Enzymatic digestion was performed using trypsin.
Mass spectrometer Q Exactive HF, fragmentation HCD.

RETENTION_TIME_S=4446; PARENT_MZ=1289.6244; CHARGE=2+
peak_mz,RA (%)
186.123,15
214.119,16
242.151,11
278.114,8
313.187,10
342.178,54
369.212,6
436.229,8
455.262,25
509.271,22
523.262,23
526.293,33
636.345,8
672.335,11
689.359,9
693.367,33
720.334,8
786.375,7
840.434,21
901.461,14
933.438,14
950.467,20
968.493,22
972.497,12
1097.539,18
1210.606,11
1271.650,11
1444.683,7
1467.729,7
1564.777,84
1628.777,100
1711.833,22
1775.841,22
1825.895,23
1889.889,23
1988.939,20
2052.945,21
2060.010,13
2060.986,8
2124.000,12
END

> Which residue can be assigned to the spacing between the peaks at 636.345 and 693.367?
The two peaks differ by 57.022; this matches glycine (G), residue mass 57.021.

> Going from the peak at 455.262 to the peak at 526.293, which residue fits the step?
The gap is 71.031, which matches alanine (A), residue mass 71.037.

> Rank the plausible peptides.
* NVQLAYNFPSSM(+15.99)IEQFGLSNFR - 0.99

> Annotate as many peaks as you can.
{"436.229": "y(3)", "523.262": "y(4)", "636.345": "y(5)", "693.367": "y(6)", "840.434": "y(7)", "968.493": "y(8)", "1097.539": "y(9)", "1210.606": "y(10)", "1444.683": "y(12)", "1628.777": "y(14)", "1775.841": "y(15)", "1889.889": "y(16)", "2052.945": "y(17)", "2124.000": "y(18)", "214.119": "b(2)", "342.178": "b(3)", "455.262": "b(4)", "526.293": "b(5)", "689.359": "b(6)", "950.467": "b(8)", "1467.729": "y(13)-CH4SO", "1564.777": "y(14)-CH4SO", "1711.833": "y(15)-CH4SO", "1825.895": "y(16)-CH4SO", "1988.939": "y(17)-CH4SO", "509.271": "b(5)-NH3", "672.335": "b(6)-NH3", "786.375": "b(7)-NH3", "933.438": "b(8)-NH3", "186.123": "a(2)", "242.151": "internal-QL", "278.114": "internal-YN", "313.187": "internal-QLA"}

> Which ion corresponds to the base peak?
Peak at m/z 1628.777, assigned y(14): the last 14 residues (PSSMIEQFGLSNFR), charge 1+.

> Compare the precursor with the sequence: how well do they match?
Referenced to the computed m/z of 1289.6234, the error is +0.8 ppm.

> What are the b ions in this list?
b2, b3, b4, b5, b6 and b8.